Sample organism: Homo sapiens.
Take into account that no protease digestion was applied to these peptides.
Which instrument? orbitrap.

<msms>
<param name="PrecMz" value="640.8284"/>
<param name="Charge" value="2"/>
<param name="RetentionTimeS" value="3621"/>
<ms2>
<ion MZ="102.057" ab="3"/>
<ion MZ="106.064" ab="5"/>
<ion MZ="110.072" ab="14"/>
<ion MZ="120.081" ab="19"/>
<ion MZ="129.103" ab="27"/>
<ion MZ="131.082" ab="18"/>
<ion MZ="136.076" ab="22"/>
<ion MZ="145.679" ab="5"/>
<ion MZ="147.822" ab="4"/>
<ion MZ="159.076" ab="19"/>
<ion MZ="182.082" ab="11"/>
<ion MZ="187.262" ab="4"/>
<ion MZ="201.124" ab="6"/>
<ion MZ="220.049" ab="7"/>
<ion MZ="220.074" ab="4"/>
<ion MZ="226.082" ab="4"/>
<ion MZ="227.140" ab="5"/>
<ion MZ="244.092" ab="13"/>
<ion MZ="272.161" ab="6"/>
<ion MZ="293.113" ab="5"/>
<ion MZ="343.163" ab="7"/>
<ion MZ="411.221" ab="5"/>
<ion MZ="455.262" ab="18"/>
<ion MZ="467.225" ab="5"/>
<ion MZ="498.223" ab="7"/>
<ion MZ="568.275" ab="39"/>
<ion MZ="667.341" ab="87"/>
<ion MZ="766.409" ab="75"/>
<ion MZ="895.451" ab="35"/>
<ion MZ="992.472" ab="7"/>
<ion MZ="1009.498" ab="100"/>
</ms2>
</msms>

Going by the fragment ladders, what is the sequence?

Precursor at m/z 640.8284 and 2+, hence neutral mass 1279.642 Da.

y series from the C-terminal end, starting value H2O + H+ (19.018):
y1 182.082: +163.064 = Y
y3 467.225: +285.143 = a gap that fits E + R, or V + W (order open)
y4 568.275: +101.050 = T
y5 667.341: +99.066 = V
y6 766.409: +99.068 = V
y7 895.451: +129.042 = E
y8 1009.498: +114.047 = N
The whole peptide (MH+) lies 271.15 above the last y ion, matching a gap, left open

b series read N-terminus first; origin at a proton (1.007):
b2 159.076: +158.069 = a gap that fits A + S, or G + T (order open)
b3 272.161: +113.085 = L/I

Result: [158.069]LNEVVT[285.143]Y, incomplete where a mass is shown. Leu and Ile weigh the same, so both are written L.

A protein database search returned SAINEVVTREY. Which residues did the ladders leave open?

SA accounts for the 158.069 gap (calc. 158.069).
RE accounts for the 285.143 gap (calc. 285.144).
Total: 1279.641 Da calculated, 1279.642 Da from the precursor.

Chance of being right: 0.99
Peak labels:
- 182.082: y1
- 467.225: y3
- 568.275: y4
- 667.341: y5
- 766.409: y6
- 895.451: y7
- 1009.498: y8
- 159.076: b2
- 272.161: b3
- 293.113: y2-18
- 992.472: y8-17
- 498.223: b5-17
- 131.082: a2
- 201.124: int VT
- 226.082: int NE-18
- 244.092: int NE
- 343.163: int NEV
- 102.057: imm E
- 136.076: imm Y